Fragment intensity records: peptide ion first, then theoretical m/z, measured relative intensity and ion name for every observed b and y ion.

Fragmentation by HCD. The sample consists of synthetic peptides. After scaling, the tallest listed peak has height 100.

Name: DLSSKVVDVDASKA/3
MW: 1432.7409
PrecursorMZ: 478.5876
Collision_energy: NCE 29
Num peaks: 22
218.150 13 y2
229.118 30 b2
246.127 3 y5++
295.661 4 y6++
305.182 13 y3
316.150 3 b3
376.219 22 y4
422.724 2 b8++
472.258 3 b9++
491.246 43 y5
516.290 13 y10++
531.277 5 b5
559.806 11 y11++
590.314 14 y6
603.322 100 y12++
630.346 14 b6
659.864 2 y13++
705.341 22 y7
729.414 5 b7
804.410 22 y8
844.441 18 b8
903.478 14 y9

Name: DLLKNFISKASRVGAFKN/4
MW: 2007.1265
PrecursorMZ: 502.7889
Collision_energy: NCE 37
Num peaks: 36
133.061 100 y1
229.118 62 b2
261.156 28 y2
342.202 15 b3
366.208 3 b6++
408.224 8 y3
458.602 3 b12+++
466.266 4 b8++
470.297 11 b4
475.264 16 y9++
479.261 3 y4
510.631 3 b14+++
513.619 5 y14+++
530.313 12 b9++
534.310 6 b15+++
536.283 5 y5
539.312 20 y10++
556.318 20 y15+++
582.828 50 y11++
583.333 30 b16+++
584.340 40 b5
594.012 8 y16+++
635.351 6 y6
639.370 13 y12++
687.399 10 b12++
712.904 20 y13++
731.409 55 b6
765.444 3 b14++
769.926 23 y14++
800.962 3 b15++
844.493 3 b7
878.484 10 y8
949.521 28 y9
1077.616 3 y10
1164.648 12 y11
1277.732 3 y12

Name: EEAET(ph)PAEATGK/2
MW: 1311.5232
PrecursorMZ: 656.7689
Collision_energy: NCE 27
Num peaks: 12
147.113 11 y1
204.134 14 y2
259.092 23 b2
305.182 16 y3
330.130 9 b3
376.219 17 y4
505.262 14 y5
527.726 36 y10++
673.352 100 y7
854.366 26 y8
983.408 10 y9
1054.445 39 y10

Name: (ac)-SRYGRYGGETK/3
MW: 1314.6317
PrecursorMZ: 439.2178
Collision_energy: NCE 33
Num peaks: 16
147.113 28 y1
248.160 36 y2
286.151 11 b2
327.658 1 y6++
331.672 11 b5++
434.225 6 y4
441.714 4 b7++
449.214 3 b3
470.225 39 b8++
491.246 7 y5
506.236 4 b4
515.751 8 y9++
534.747 100 b9++
585.270 20 b10++
654.309 4 y6
939.443 2 b8

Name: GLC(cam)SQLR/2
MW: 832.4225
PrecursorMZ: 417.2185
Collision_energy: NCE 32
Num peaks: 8
171.113 10 b2
175.119 16 y1
288.203 9 y2
331.143 2 b3
332.166 6 y5++
416.262 13 y3
503.294 55 y4
663.324 100 y5

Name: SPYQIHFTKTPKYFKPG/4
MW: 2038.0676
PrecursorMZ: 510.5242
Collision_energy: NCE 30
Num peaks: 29
173.092 69 y2
185.092 24 b2
301.187 5 y3
306.163 7 y5++
348.155 2 b3
363.682 5 b6++
418.737 17 y7++
438.580 3 y11+++
448.255 15 y4
469.261 3 y8++
476.214 3 b4
476.926 2 b12+++
484.266 27 y12+++
521.961 7 y13+++
533.308 3 y9++
564.647 7 y14+++
583.832 7 y10++
589.298 3 b5
611.319 14 y5
619.002 100 y15+++
651.352 39 y16+++
657.366 15 y11++
725.896 15 y12++
739.414 3 y6
782.438 8 y13++
836.466 7 y7
846.467 3 y14++
927.999 2 y15++
937.514 2 y8

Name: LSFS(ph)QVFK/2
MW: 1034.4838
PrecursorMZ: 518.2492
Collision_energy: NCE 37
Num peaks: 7
147.113 62 y1
201.123 44 b2
294.181 100 y2
393.250 41 y3
521.308 41 y4
688.307 10 y5
922.407 11 y7